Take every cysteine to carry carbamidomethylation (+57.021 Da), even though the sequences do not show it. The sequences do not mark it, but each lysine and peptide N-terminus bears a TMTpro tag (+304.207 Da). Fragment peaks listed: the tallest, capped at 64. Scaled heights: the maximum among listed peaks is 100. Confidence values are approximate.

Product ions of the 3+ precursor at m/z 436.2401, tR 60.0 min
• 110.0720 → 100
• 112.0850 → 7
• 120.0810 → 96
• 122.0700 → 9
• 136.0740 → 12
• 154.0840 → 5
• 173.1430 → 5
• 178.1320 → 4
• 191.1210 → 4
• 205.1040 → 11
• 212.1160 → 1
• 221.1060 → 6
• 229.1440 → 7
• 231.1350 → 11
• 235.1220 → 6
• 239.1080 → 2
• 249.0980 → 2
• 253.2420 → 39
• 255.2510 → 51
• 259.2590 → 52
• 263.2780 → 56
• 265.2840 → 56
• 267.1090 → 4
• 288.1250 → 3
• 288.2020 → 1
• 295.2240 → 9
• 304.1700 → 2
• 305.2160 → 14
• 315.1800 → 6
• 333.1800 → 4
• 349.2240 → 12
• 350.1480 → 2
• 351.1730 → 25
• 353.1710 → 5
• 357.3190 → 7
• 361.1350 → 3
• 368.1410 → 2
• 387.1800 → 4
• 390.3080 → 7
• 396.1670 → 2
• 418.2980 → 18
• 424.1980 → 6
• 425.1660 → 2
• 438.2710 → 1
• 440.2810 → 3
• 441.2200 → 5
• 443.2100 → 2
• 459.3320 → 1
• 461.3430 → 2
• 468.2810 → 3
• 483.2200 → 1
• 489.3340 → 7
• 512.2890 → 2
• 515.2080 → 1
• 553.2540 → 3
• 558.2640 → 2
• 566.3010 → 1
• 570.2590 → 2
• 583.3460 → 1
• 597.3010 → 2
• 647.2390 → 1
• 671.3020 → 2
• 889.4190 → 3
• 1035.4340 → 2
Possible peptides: {"IAFTEHER": "95%"}
Chemical formula: C52[13C]7H92N14[15N]2O17 | Precursor mass error: -1.3 ppm | Matched intensity: 37% | Bonds covered: 5 of 7 | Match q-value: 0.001 | Taxon: Cricetulus griseus | Order taken from the database: H6-R8
Interpreted peaks: 110.07 immonium H, 120.08 immonium F, 418.30 b1, 305.22 cleaved tag, 390.31 a1, 489.33 b2, 112.09 immonium R-NH3, 424.20 y3-NH3, 441.22 y3, 889.42 y7, 570.26 y4, 461.34 a2, 671.30 y5

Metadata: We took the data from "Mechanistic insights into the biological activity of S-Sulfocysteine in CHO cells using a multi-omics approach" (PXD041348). The sample material stems from Cricetulus griseus. Experimental condition: run type: fraction series; strain: CHO-K1 GS; material: cells; extract: tryptic peptides, high pH reversed-phase fraction; fraction: fraction 2. Proteolysis: trypsin. The mass spectrometer used for acquisition was timsTOF Pro.